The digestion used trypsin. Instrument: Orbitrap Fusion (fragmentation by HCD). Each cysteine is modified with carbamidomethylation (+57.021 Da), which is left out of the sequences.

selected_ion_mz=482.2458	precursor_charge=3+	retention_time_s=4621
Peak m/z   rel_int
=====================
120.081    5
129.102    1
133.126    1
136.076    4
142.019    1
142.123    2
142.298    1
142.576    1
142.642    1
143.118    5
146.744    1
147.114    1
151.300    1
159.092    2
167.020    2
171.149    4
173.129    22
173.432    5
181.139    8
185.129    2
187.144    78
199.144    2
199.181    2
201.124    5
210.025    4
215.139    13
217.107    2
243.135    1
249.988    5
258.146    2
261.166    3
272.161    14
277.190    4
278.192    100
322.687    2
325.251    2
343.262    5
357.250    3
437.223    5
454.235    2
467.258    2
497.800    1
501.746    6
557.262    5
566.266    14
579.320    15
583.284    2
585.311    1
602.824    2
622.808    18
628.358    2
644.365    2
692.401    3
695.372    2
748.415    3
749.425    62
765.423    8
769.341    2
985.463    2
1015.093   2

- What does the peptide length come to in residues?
  It contains 12 residues.

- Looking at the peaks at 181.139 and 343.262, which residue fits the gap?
  The gap is 162.123, which matches arginine (R) with a heavy SILAC label, residue mass 162.121.

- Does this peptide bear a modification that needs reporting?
  Yes. Modification(s): a heavy SILAC label on R11 and a heavy SILAC label on R12.

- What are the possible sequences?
  SLIEEGGDWDR[Label:13C(6)]R[Label:13C(6)]
Estimated confidence: 99%

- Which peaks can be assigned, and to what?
  m/z 173.129: a2
m/z 622.808: y10(2+)
m/z 566.266: y9(2+)
m/z 181.139: y1
m/z 501.746: y8(2+)
m/z 201.124: b2
m/z 437.223: y7(2+)
m/z 343.262: y2
m/z 557.262: y9-H2O(2+)
m/z 159.092: immonium W
m/z 322.687: y4(2+)
m/z 325.251: y2-H2O
m/z 985.463: y8-NH3
m/z 644.365: y4

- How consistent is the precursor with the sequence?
  theoretical_mz=482.2454; error=+0.7 ppm.

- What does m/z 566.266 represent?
  Assignment for m/z 566.266: y9(2+), i.e. the last 9 residues (EEGGDWDRR), charge 2+.

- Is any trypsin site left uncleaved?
  No.